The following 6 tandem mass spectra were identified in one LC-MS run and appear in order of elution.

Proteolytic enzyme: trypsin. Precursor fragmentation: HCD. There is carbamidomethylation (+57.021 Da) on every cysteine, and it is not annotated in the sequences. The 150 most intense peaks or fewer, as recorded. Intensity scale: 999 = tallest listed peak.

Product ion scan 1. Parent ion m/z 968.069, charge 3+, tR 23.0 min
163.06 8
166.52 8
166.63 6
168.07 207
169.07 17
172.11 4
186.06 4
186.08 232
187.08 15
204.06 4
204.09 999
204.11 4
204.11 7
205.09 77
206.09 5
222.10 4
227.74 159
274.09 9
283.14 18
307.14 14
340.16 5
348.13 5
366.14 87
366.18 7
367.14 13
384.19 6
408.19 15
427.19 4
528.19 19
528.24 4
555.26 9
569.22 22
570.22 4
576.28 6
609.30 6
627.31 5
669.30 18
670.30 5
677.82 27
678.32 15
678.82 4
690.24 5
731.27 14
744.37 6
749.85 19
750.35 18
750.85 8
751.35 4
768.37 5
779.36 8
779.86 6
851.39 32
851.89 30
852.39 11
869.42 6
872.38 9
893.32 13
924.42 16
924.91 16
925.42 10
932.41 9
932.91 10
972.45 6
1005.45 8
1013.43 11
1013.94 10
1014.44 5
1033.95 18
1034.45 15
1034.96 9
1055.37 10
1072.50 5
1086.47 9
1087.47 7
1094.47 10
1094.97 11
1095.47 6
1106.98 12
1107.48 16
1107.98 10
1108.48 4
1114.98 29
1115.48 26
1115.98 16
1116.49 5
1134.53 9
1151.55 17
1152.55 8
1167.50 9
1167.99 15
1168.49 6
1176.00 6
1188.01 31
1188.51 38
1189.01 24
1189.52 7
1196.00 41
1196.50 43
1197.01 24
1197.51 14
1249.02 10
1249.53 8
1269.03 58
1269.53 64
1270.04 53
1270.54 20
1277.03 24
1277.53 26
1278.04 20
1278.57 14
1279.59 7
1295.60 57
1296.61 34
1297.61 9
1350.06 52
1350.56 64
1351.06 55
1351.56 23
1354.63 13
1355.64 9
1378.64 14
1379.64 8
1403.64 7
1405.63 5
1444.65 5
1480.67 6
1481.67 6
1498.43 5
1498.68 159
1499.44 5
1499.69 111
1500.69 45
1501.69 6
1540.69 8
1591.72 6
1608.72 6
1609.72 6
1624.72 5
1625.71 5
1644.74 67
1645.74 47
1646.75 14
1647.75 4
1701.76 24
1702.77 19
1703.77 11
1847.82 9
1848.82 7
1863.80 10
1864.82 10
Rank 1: GSPGQTVN(HexNAc4Hex4Fuc1)FTCK
Conf.: 90%
Molecular formula: C116H188N20O63S
Measured neutral mass: 2901.185 Da
Order not fixed by the main ion series: G1-S2, P3-V7, N8-F9, C11-K12
Assigned peaks:
- 307.14: y2
- 408.19: y3
- 669.30: y5
- 1151.55: y10
- 168.07: ox HexNAc-2H2O
- 186.08: ox HexNAc-H2O
- 204.09: ox HexNAc
- 366.14: ox HexHexNAc
- 528.19: ox Hex2HexNAc
- 749.85: Y1^2
- 851.39: Y2^2
- 924.42: Y2+Fuc^2
- 1013.43: Y4^2
- 1094.47: Y5^2
- 1295.60: Y0
- 1498.68: Y1
- 1644.74: Y1+Fuc
- 1701.76: Y2
- 1863.80: Y3
- 283.14: internal PGQ
- 384.19: internal PGQT
- 169.07: ox HexNAc-2H2O 13C
- 187.08: ox HexNAc-H2O 13C
- 205.09: ox HexNAc 13C
- 206.09: ox HexNAc 13C2
- 367.14: ox HexHexNAc 13C
- 670.30: y5 13C
- 750.35: Y1^2 13C
- 750.85: Y1^2 13C2
- 751.35: Y1^2 13C3
- 851.89: Y2^2 13C
- 852.39: Y2^2 13C2
- 1013.94: Y4^2 13C
- 1014.44: Y4^2 13C2
- 1094.97: Y5^2 13C
- 1095.47: Y5^2 13C2
- 1152.55: y10 13C
- 1296.61: Y0 13C
- 1297.61: Y0 13C2
- 1499.69: Y1 13C
- 1500.69: Y1 13C2
- 1501.69: Y1 13C3
- 1645.74: Y1+Fuc 13C
- 1646.75: Y1+Fuc 13C2
- 1647.75: Y1+Fuc 13C3
- 1702.77: Y2 13C
- 1703.77: Y2 13C2
- 1864.82: Y3 13C

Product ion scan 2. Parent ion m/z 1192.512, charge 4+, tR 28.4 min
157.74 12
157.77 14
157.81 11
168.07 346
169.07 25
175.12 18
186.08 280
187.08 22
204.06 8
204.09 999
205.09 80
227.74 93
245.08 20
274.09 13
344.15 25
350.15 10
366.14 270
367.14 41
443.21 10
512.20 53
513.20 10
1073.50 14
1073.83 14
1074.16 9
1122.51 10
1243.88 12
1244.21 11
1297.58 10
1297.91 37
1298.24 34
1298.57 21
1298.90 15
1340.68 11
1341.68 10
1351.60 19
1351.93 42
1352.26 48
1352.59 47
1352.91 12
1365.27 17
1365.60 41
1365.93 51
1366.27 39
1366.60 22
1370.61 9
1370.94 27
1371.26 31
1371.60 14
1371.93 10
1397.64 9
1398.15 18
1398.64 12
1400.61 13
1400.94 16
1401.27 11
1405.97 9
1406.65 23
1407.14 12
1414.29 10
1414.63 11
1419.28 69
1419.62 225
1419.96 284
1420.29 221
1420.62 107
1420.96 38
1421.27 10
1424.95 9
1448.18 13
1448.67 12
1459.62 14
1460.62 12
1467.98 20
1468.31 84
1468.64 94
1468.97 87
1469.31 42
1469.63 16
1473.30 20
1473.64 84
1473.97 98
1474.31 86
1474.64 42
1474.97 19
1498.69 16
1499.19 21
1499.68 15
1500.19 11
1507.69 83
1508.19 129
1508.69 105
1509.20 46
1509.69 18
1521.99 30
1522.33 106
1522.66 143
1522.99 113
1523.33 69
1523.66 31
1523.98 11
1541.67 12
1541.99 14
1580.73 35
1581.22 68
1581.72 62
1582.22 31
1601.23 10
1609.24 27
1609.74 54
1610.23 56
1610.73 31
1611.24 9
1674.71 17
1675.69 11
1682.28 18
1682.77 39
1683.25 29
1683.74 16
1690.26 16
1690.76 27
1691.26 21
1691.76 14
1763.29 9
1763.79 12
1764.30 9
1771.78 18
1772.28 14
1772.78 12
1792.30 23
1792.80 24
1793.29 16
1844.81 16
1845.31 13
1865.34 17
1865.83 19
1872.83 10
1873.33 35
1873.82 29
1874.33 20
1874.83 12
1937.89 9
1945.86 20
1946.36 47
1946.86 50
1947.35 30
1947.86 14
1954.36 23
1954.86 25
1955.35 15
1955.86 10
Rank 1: EDVVFTCQVEHDSQPAITENHTVR, glycosylated (about 1956 Da of glycan, composition uncertain)
Conf.: 90%
Measured neutral mass: 4766.019 Da
Assigned peaks:
- 175.12: y1
- 245.08: b2
- 344.15: b3
- 1459.62: b12
- 1674.71: b14
- 1771.78: b15
- 168.07: ox HexNAc-2H2O
- 186.08: ox HexNAc-H2O
- 204.09: ox HexNAc
- 366.14: ox HexHexNAc
- 512.20: ox HexHexNAcFuc
- 1507.69: Y1^2
- 1580.73: Y1+Fuc^2
- 1609.24: Y2^2
- 1682.28: Y2+Fuc^2
- 1690.26: Y3^2
- 169.07: ox HexNAc-2H2O 13C
- 187.08: ox HexNAc-H2O 13C
- 205.09: ox HexNAc 13C
- 367.14: ox HexHexNAc 13C
- 513.20: ox HexHexNAcFuc 13C
- 1460.62: b12 13C
- 1508.19: Y1^2 13C
- 1508.69: Y1^2 13C2
- 1509.20: Y1^2 13C3
- 1581.22: Y1+Fuc^2 13C
- 1581.72: Y1+Fuc^2 13C2
- 1582.22: Y1+Fuc^2 13C3
- 1609.74: Y2^2 13C
- 1610.23: Y2^2 13C2
- 1610.73: Y2^2 13C3
- 1682.77: Y2+Fuc^2 13C
- 1690.76: Y3^2 13C
- 1691.26: Y3^2 13C2
- 1691.76: Y3^2 13C3
- 1772.78: b15 13C

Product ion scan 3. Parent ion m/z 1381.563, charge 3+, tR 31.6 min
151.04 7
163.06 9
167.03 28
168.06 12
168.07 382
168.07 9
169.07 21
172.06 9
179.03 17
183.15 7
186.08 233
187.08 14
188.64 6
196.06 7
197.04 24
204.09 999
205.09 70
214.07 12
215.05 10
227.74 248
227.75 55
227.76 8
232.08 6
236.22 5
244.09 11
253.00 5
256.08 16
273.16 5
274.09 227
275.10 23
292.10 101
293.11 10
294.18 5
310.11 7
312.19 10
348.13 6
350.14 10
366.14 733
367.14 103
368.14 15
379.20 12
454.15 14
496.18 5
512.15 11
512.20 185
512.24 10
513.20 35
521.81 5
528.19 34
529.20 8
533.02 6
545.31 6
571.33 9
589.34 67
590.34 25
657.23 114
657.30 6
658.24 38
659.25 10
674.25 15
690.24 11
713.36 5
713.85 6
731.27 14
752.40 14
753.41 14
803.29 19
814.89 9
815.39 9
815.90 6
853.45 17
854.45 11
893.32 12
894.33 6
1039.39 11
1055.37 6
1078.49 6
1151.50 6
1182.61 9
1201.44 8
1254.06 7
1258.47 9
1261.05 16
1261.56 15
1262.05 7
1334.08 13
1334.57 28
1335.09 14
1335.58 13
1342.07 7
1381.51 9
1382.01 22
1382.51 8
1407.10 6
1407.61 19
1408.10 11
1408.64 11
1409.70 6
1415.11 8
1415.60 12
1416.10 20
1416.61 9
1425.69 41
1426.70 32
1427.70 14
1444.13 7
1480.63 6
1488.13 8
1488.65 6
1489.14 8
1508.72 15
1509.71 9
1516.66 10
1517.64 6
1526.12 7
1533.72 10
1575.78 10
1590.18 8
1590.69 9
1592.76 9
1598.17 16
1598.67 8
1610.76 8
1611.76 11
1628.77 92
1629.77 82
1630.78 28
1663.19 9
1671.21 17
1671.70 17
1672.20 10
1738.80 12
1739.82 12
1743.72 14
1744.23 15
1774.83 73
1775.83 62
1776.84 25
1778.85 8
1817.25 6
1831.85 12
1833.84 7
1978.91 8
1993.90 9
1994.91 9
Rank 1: N(HexNAc5Hex6Fuc1NeuAc2)ESLETYPLTMK via the M+1 peak
Conf.: 90%
Molecular formula: C166H269N21O97S
Measured neutral mass: 4141.667 Da (M+1 peak)
Order not fixed by the main ion series: N1-E2, S3-E5, P8-L9, T10-K12
Assigned peaks:
- 379.20: y3
- 589.34: y5
- 752.40: y6
- 853.45: y7
- 244.09: b2
- 168.07: ox HexNAc-2H2O
- 186.08: ox HexNAc-H2O
- 204.09: ox HexNAc
- 274.09: ox NeuAc-H2O
- 292.10: ox NeuAc
- 366.14: ox HexHexNAc
- 512.20: ox HexHexNAcFuc
- 528.19: ox Hex2HexNAc
- 657.23: ox HexHexNAcNeuAc
- 1425.69: Y0
- 1628.77: Y1
- 1774.83: Y1+Fuc
- 1831.85: Y2
- 294.18: internal PLT-H2O
- 312.19: internal PLT
- 169.07: ox HexNAc-2H2O 13C
- 187.08: ox HexNAc-H2O 13C
- 205.09: ox HexNAc 13C
- 275.10: ox NeuAc-H2O 13C
- 293.11: ox NeuAc 13C
- 367.14: ox HexHexNAc 13C
- 368.14: ox HexHexNAc 13C2
- 513.20: ox HexHexNAcFuc 13C
- 529.20: ox Hex2HexNAc 13C
- 590.34: y5 13C
- 658.24: ox HexHexNAcNeuAc 13C
- 659.25: ox HexHexNAcNeuAc 13C2
- 753.41: y6 13C
- 854.45: y7 13C
- 1426.70: Y0 13C
- 1427.70: Y0 13C2
- 1629.77: Y1 13C
- 1630.78: Y1 13C2
- 1775.83: Y1+Fuc 13C
- 1776.84: Y1+Fuc 13C2

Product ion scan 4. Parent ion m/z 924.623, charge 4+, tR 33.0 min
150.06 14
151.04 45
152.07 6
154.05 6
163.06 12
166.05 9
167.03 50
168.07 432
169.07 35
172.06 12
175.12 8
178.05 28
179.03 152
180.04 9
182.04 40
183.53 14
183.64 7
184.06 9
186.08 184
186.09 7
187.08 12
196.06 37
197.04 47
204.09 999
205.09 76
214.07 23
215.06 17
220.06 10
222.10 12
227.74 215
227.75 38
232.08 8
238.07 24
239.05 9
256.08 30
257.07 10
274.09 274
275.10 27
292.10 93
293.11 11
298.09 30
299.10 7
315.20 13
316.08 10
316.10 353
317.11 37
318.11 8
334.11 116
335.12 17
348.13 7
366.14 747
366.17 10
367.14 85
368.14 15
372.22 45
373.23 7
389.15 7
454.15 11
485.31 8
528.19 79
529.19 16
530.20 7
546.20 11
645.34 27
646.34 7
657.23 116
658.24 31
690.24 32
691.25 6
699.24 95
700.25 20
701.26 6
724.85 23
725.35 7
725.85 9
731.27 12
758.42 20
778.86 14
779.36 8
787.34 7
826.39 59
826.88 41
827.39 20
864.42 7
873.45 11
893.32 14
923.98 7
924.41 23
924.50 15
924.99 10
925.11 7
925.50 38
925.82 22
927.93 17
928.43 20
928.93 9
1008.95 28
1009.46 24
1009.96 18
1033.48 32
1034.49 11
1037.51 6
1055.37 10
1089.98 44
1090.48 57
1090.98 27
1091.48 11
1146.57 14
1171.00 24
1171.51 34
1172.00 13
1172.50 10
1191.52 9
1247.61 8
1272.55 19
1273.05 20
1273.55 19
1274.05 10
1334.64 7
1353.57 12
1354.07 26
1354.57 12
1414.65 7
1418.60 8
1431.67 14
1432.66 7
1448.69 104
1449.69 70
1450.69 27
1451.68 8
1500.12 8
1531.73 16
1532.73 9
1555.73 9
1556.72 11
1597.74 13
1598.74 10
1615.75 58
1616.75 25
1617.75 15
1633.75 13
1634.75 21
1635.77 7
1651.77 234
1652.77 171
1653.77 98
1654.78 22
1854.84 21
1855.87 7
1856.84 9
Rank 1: N(HexNAc5Hex4NeuAc2)STLCDLCIGPAK via the M+1 peak
Conf.: 90%
Molecular formula: C145H240N24O82S2
Measured neutral mass: 3694.463 Da (M+1 peak)
Order not fixed by the main ion series: N1-T3, C8-I9, P11-K13
Assigned peaks:
- 315.20: y3
- 372.22: y4
- 645.34: y6
- 758.42: y7
- 873.45: y8
- 1033.48: y9
- 1146.57: y10
- 168.07: ox HexNAc-2H2O
- 186.08: ox HexNAc-H2O
- 204.09: ox HexNAc
- 274.09: ox NeuAc-H2O
- 292.10: ox NeuAc
- 366.14: ox HexHexNAc
- 528.19: ox Hex2HexNAc
- 657.23: ox HexHexNAcNeuAc
- 724.85: Y0^2
- 826.39: Y1^2
- 927.93: Y2^2
- 1008.95: Y3^2
- 1089.98: Y4^2
- 1171.00: Y5^2
- 1448.69: Y0
- 1651.77: Y1
- 1854.84: Y2
- 389.15: internal LCD
- 169.07: ox HexNAc-2H2O 13C
- 187.08: ox HexNAc-H2O 13C
- 205.09: ox HexNAc 13C
- 275.10: ox NeuAc-H2O 13C
- 293.11: ox NeuAc 13C
- 367.14: ox HexHexNAc 13C
- 368.14: ox HexHexNAc 13C2
- 373.23: y4 13C
- 529.19: ox Hex2HexNAc 13C
- 530.20: ox Hex2HexNAc 13C2
- 646.34: y6 13C
- 658.24: ox HexHexNAcNeuAc 13C
- 725.35: Y0^2 13C
- 725.85: Y0^2 13C2
- 826.88: Y1^2 13C
- 827.39: Y1^2 13C2
- 928.43: Y2^2 13C
- 928.93: Y2^2 13C2
- 1009.46: Y3^2 13C
- 1009.96: Y3^2 13C2
- 1034.49: y9 13C
- 1090.48: Y4^2 13C
- 1090.98: Y4^2 13C2
- 1091.48: Y4^2 13C3
- 1171.51: Y5^2 13C
- 1172.00: Y5^2 13C2
- 1172.50: Y5^2 13C3
- 1449.69: Y0 13C
- 1450.69: Y0 13C2
- 1451.68: Y0 13C3
- 1652.77: Y1 13C
- 1653.77: Y1 13C2
- 1654.78: Y1 13C3

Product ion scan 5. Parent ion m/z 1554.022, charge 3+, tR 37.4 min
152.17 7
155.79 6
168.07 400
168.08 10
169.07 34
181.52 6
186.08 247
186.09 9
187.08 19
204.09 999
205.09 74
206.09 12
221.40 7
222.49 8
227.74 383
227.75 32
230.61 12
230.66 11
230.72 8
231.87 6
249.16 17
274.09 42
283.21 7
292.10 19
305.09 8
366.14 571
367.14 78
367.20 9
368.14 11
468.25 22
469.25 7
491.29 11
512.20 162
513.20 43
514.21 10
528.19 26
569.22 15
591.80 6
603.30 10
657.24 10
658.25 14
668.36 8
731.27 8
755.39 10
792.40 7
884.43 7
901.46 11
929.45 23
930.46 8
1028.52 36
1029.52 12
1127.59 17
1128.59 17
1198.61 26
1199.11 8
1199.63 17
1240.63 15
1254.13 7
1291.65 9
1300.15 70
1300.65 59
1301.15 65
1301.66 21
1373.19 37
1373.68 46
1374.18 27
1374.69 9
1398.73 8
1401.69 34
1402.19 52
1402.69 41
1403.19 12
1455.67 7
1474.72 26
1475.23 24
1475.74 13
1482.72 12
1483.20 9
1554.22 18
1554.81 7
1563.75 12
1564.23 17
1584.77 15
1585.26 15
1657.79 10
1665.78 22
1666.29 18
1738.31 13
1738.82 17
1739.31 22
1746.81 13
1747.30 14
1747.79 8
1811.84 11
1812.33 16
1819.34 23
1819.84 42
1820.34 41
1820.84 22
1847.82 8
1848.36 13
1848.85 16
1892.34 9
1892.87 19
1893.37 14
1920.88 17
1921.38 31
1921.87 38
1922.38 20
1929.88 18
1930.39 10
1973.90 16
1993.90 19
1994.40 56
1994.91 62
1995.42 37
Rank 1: YIITWDHVVALSN(HexNAc5Hex5Fuc1NeuAc1)ESTVTGYK via the M+1 peak
Conf.: 90%
Molecular formula: C197H308N32O96
Measured neutral mass: 4659.044 Da (M+1 peak)
Order not fixed by the main ion series: Y1-T4, W5-H7, L11-E14, S15-V17, T18-K21
Assigned peaks:
- 468.25: y4
- 755.39: y7
- 491.29: b4
- 929.45: b7
- 1028.52: b8
- 1127.59: b9
- 1198.61: b10
- 249.16: a2
- 168.07: ox HexNAc-2H2O
- 186.08: ox HexNAc-H2O
- 204.09: ox HexNAc
- 274.09: ox NeuAc-H2O
- 292.10: ox NeuAc
- 366.14: ox HexHexNAc
- 512.20: ox HexHexNAcFuc
- 528.19: ox Hex2HexNAc
- 657.24: ox HexHexNAcNeuAc
- 1300.15: Y1^2
- 1373.19: Y1+Fuc^2
- 1401.69: Y2^2
- 1474.72: Y2+Fuc^2
- 1482.72: Y3^2
- 1563.75: Y4^2
- 169.07: ox HexNAc-2H2O 13C
- 187.08: ox HexNAc-H2O 13C
- 205.09: ox HexNAc 13C
- 206.09: ox HexNAc 13C2
- 367.14: ox HexHexNAc 13C
- 368.14: ox HexHexNAc 13C2
- 469.25: y4 13C
- 513.20: ox HexHexNAcFuc 13C
- 514.21: ox HexHexNAcFuc 13C2
- 930.46: b7 13C
- 1029.52: b8 13C
- 1128.59: b9 13C
- 1300.65: Y1^2 13C
- 1301.15: Y1^2 13C2
- 1301.66: Y1^2 13C3
- 1373.68: Y1+Fuc^2 13C
- 1374.18: Y1+Fuc^2 13C2
- 1374.69: Y1+Fuc^2 13C3
- 1402.19: Y2^2 13C
- 1402.69: Y2^2 13C2
- 1403.19: Y2^2 13C3
- 1475.23: Y2+Fuc^2 13C
- 1475.74: Y2+Fuc^2 13C2
- 1564.23: Y4^2 13C

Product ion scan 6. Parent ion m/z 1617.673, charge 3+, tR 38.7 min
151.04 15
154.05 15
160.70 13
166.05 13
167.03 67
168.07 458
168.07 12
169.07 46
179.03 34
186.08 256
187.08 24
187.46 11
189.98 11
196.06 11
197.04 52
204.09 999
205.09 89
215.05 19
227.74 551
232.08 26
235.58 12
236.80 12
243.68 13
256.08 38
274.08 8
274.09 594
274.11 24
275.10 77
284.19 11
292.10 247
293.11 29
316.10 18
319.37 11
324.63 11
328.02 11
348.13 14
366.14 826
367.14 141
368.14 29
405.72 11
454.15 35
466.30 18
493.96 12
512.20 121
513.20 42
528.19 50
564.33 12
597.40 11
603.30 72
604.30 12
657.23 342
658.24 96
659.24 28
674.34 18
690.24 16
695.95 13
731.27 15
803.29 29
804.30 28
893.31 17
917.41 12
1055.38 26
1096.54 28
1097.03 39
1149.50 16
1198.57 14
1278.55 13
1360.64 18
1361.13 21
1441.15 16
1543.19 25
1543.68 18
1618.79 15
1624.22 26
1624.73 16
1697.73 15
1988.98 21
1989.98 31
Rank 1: AVISLLNETMNEAPEETK, glycosylated (about 2862 Da of glycan, composition uncertain)
Conf.: 90%
Measured neutral mass: 4849.997 Da
Assigned peaks:
- 603.30: y5
- 674.34: y6
- 917.41: y8
- 1149.50: y10
- 1278.55: y11
- 284.19: b3
- 597.40: b6
- 466.30: b5-H2O
- 168.07: ox HexNAc-2H2O
- 186.08: ox HexNAc-H2O
- 204.09: ox HexNAc
- 274.09: ox NeuAc-H2O
- 292.10: ox NeuAc
- 366.14: ox HexHexNAc
- 512.20: ox HexHexNAcFuc
- 528.19: ox Hex2HexNAc
- 657.23: ox HexHexNAcNeuAc
- 1096.54: Y1^2
- 1441.15: Y5^2
- 1988.98: Y0
- 169.07: ox HexNAc-2H2O 13C
- 187.08: ox HexNAc-H2O 13C
- 205.09: ox HexNAc 13C
- 275.10: ox NeuAc-H2O 13C
- 293.11: ox NeuAc 13C
- 367.14: ox HexHexNAc 13C
- 368.14: ox HexHexNAc 13C2
- 513.20: ox HexHexNAcFuc 13C
- 604.30: y5 13C
- 658.24: ox HexHexNAcNeuAc 13C
- 659.24: ox HexHexNAcNeuAc 13C2
- 1097.03: Y1^2 13C
- 1989.98: Y0 13C